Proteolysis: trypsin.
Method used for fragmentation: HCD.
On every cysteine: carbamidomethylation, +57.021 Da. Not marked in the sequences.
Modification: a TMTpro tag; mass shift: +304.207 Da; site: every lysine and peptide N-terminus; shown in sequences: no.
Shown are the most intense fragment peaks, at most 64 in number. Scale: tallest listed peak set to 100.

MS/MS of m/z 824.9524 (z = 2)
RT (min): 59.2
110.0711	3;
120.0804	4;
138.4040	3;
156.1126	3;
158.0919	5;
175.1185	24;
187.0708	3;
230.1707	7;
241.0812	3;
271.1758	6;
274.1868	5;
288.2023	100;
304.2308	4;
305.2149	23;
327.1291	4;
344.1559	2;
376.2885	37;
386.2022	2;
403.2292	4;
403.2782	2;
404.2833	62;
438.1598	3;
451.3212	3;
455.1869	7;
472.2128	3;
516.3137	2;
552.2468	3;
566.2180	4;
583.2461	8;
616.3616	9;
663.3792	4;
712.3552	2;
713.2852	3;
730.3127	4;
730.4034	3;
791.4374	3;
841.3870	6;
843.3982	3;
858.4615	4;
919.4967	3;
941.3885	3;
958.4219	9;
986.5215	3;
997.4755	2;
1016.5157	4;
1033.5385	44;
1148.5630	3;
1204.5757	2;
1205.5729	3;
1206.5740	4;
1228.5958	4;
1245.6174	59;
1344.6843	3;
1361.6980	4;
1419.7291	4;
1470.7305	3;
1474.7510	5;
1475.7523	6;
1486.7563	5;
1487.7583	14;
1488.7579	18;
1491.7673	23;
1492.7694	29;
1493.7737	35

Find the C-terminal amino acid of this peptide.
R (arginine).

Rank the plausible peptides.
VPDNQQFLDLR (0.99)

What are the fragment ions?
y2 = 288.2023; b1 = 404.2833; y10 = 1245.6174; y8 = 1033.5385; a1 = 376.2885; y1 = 175.1185; whole tag = 305.2149; b3 = 616.3616; int. PDNQQ = 583.2461; int. PDNQ = 455.1869; y2-NH3 = 271.1758; y1-NH3 = 158.0919; int. PDN = 327.1291; b5 = 858.4615; y10-NH3 = 1228.5958; y8-NH3 = 1016.5157; y5 = 663.3792; int. PDNQQF = 730.3127; b9 = 1361.6980; y3 = 403.2292; Imm-F = 120.0804; y7 = 919.4967; b6 = 986.5215; y9 = 1148.5630; b4 = 730.4034; y6 = 791.4374; y3-NH3 = 386.2022; y4 = 516.3137

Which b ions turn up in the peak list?
b1, b3, b4, b5, b6 and b9.

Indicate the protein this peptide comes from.
GTP-binding protein 2 (GTPBP2, Q9BX10), residues 164 to 174.

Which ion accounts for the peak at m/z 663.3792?
m/z 663.3792 represents y5, namely the last 5 residues (FLDLR), charge 1+.